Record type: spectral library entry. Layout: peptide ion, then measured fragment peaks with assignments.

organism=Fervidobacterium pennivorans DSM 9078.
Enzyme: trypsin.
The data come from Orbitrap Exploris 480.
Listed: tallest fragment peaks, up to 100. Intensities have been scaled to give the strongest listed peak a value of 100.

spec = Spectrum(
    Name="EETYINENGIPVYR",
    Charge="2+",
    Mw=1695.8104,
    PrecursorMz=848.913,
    mz_array=np.array([120.081,129.102,130.086,136.076,147.113,175.119,182.081,195.077,197.128,213.086,215.140,219.114,223.072,226.519,226.543,226.590,228.135,231.097,237.123,241.082,243.135,244.094,245.130,249.160,259.092,265.118,277.157,296.125,314.135,321.158,324.118,338.182,342.078,342.130,344.197,360.140,360.189,376.151,378.205,387.200,394.163,404.147,415.160,422.155,428.204,437.255,455.215,458.300,459.186,477.196,487.181,495.206,496.218,500.251,505.192,511.215,517.277,523.201,528.246,534.303,590.287,591.266,608.298,618.286,636.289,647.391,704.410,715.305,731.404,736.362,749.413,776.367,801.431,804.429,818.452,820.479,830.458,831.438,861.358,879.396,929.495,947.492,1026.513,1027.502,1032.441,1033.425,1043.554,1044.512,1061.537,1072.510,1157.594,1158.614,1174.618,1176.611,1185.606,1238.581,1320.664,1337.683,1438.723,1440.769]),
    intensity_array=np.array([2,10,2,38,2,17,1,2,2,4,2,2,2,2,11,2,4,11,14,9,2,5,2,5,17,13,3,2,4,4,11,8,2,35,2,20,2,3,3,1,2,2,3,2,2,3,2,2,7,10,7,6,2,2,16,2,10,6,2,100,3,2,3,3,2,5,18,2,2,3,3,2,2,2,31,3,2,3,2,3,4,26,2,2,3,3,3,15,95,7,5,3,40,6,3,2,2,16,8,2]),
    ann=["","","","imm. Y","","y1","","","int PV","","","","","","","","int IN","a2","int TY-CO","b2-H2O","","int NE","","int YI-CO","b2","int TY","int YI","","","y2-NH3","","y2","","b3-H2O","","b3","int PVY","int ETY-H2O","int TYI","","int ETY","","","","","y3","","","","","","a4","","","b4-H2O","","y4-NH3","b4","","y4","","","","","b5","y5","y6","","","","","","y7-NH3","","y7","","","","b7-H2O","","","y8","","","","","","y9-NH3","y9","","y10-NH3","","y10","","","","y11-NH3","y11","y12",""]
)
Reliability: confident

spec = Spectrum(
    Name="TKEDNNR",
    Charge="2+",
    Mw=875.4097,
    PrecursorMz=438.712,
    mz_array=np.array([129.102,130.086,147.113,175.119,185.129,186.126,195.088,195.112,212.140,226.560,230.150,240.135,258.150,266.062,276.147,294.156,303.204,310.178,323.157,359.194,360.224,374.187,379.674,384.197,386.179,388.188,403.205,407.233,421.107,422.255,430.206,455.432,518.233,629.266,630.256,631.247,647.275,649.271,747.368,775.366]),
    intensity_array=np.array([100,4,6,7,2,2,6,2,5,21,7,2,2,2,3,5,3,2,2,3,2,6,7,2,3,12,12,4,3,2,3,2,18,6,6,2,73,3,4,3]),
    ann=["","","","y1","","","","","b2-H2O","","b2","","","","","","","","","b3","","","y6-NH3 2+","","y3-NH3","y6 2+","y3","","","","","","y4","y5-H2O","","","y5","","","y6"]
)
Reliability: confident

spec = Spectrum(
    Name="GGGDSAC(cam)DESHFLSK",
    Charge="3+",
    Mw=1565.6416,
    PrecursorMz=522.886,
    mz_array=np.array([120.080,127.050,129.102,130.086,131.081,133.042,141.066,145.060,147.112,158.092,159.076,159.092,159.112,172.071,173.056,175.071,181.060,185.055,185.164,187.107,199.071,203.065,204.080,215.138,216.097,216.134,226.541,230.077,232.072,234.144,239.149,240.134,241.092,242.076,243.133,256.092,258.145,260.085,260.196,276.064,285.119,287.098,289.164,313.113,347.228,371.229,409.241,418.202,458.775,470.301,481.730,489.301,494.296,517.273,518.634,551.315,552.740,553.231,561.746,567.315,584.340,585.333,597.262,598.284,600.848,616.236,617.396,628.313,629.192,631.355,638.351,640.779,646.313,655.375,657.389,665.360,671.370,683.355,698.287,713.426,718.388,721.914,729.317,743.315,746.441,754.448,776.264,817.476,829.419,832.391,847.439,889.348,916.546,943.415,944.444,962.453,987.580,1047.408,1101.624,1122.482]),
    intensity_array=np.array([28,42,100,29,26,33,6,11,45,9,14,11,37,33,16,8,9,12,6,6,7,9,6,6,23,11,13,15,6,43,5,14,5,16,6,10,5,10,8,13,11,13,6,8,16,6,8,7,6,5,11,13,21,13,5,7,9,11,47,10,12,6,21,10,7,6,12,6,5,12,13,19,19,30,8,8,7,6,5,5,21,7,7,5,19,5,7,61,6,66,19,11,12,6,5,40,7,5,10,26]),
    ann=["imm. F","","y1-H2O","y1-NH3","","imm. C(cam)","","","y1","","","","","b3","","","","","","","","","","","","y2-H2O","","int GGD","","y2","","","","int GDS-H2O","","","","int GDS","","","","b4","","","y3","","","","","","y8 2+","","y4","","","","y9-H2O 2+","y9-NH3 2+","y9 2+","","","","y10 2+","","","","","","","y5","","y11 2+","","","","","","","y12 2+","","y6","","","","","","","","y7-H2O","","","","","","y8-H2O","y8","","","","y9"]
)
Reliability: confident